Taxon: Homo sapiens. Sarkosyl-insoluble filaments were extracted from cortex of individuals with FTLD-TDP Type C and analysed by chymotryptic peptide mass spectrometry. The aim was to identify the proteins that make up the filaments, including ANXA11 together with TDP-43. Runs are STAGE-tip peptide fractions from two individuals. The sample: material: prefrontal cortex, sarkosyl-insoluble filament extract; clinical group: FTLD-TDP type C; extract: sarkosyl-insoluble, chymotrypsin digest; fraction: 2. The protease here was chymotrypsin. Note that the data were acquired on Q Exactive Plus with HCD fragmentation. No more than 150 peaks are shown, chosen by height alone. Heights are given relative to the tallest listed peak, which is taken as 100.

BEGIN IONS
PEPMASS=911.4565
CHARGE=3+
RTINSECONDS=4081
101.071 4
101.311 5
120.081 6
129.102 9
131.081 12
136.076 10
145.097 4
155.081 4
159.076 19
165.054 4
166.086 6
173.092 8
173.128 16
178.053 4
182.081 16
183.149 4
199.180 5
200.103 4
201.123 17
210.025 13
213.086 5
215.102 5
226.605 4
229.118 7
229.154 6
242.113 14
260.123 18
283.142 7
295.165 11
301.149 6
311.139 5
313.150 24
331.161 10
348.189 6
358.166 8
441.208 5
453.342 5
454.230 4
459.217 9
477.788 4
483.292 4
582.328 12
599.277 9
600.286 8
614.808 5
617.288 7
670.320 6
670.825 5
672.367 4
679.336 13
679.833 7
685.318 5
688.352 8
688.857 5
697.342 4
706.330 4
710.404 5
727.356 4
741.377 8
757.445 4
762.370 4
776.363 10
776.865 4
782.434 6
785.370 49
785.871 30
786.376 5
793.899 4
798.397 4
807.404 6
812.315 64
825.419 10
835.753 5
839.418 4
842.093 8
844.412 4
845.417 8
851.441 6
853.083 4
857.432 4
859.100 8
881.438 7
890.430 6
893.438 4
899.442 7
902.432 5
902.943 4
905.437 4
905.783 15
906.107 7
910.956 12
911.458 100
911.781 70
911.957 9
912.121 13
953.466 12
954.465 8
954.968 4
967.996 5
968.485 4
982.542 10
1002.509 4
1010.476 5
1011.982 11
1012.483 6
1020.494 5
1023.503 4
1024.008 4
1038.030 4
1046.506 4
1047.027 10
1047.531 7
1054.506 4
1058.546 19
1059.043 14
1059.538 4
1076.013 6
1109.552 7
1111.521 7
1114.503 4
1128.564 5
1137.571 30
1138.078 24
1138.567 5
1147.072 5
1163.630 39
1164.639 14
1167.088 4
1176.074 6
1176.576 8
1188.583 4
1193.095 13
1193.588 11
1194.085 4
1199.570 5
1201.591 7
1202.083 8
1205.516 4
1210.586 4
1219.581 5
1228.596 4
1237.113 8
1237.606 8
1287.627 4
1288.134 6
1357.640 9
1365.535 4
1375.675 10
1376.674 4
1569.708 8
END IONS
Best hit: SATAQGTPEKKEEPDPLQDKSISLY [0.99]
Modified residues: none; Chemical formula: C118H190N30O44; Error: -2.8 ppm; Intensity explained: 63%; Backbone bonds with an ion: 16 of 24; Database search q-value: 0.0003; Protein: Protein FAM210A (FAM210A, Q96ND0); Residues: 99-123; Organism: Homo sapiens; Precursor neutral mass: 2731.348 Da; Specificity: one end was not made by the enzyme; Order not shown by the fragments: S1-A2, G6-T7, P8-K10, K11-E12, P14-D15, P16-L17, S21-I22
What each peak is:
- 911.458: precursor^3
- 785.370: b(15)^2
- 1163.630: y(10)
- 1137.571: y(20)^2
- 785.871: b(15)^2 isotope
- 313.150: b(4)-18
- 1138.078: y(20)^2 isotope
- 1058.546: y(18)^2
- 159.076: b(2)
- 260.123: b(3)
- 201.123: SI internal
- 173.128: SI-28 internal
- 182.081: y(1)
- 905.783: precursor-17^3
- 1164.639: y(10) isotope
- 242.113: b(3)-18
- 1059.043: y(18)^2 isotope
- 679.336: b(13)^2
- 1193.095: y(21)-17^2
- 582.328: y(10)^2
- 131.081: a(2)
- 953.466: b(10)-18
- 1193.588: y(21)-17^2 isotope
- 1011.982: b(19)^2
- 295.165: y(2)
- 776.363: b(15)-18^2
- 136.076: Imm-Y
- 1375.675: y(12)
- 825.419: y(7)
- 331.161: b(4)
- 599.277: b(7)-18
- 459.217: b(5)
- 1357.640: b(13)
- 954.465: b(10)-18 isotope
- 1237.606: y(22)^2 isotope
- 1237.113: y(22)^2
- 1176.576: b(22)^2 isotope
- 1569.708: b(15)
- 741.377: PEKKEE internal
- 1202.083: y(21)^2 isotope
- 173.092: AT internal
- 688.352: y(12)^2
- 1201.591: y(21)^2
- 679.833: b(13)^2 isotope
- 881.438: y(15)^2
- 617.288: b(7)
- 1176.074: b(22)^2
- 1012.483: b(19)^2 isotope
- 301.149: TAQ internal
- 670.320: b(13)-18^2
- 1288.134: y(23)^2 isotope
- 807.404: y(7)-18
- 890.430: b(17)^2
- 1076.013: b(20)^2
- 710.404: y(6)
- 213.086: PD internal
- 614.808: b(12)^2
- 670.825: b(13)-18^2 isotope
- 441.208: b(5)-18
- 688.857: y(12)^2 isotope
- 1128.564: y(20)-18^2
- 786.376: b(15)^2 2nd isotope
- 1219.581: b(23)^2
- 1228.596: b(12)
- 101.071: Imm-Q
- 155.081: AT-18 internal
- 1059.538: y(18)^2 2nd isotope
- 1287.627: y(23)^2
- 200.103: AQ internal
- 776.865: b(15)-18^2 isotope
- 1210.586: b(12)-18
- 483.292: PEKK internal
- 1167.088: b(22)-18^2
- 454.230: DPLQ internal
- 1376.674: y(12) isotope
- 1194.085: y(21)-17^2 2nd isotope
- 145.097: AT-28 internal
- 905.437: precursor-18^3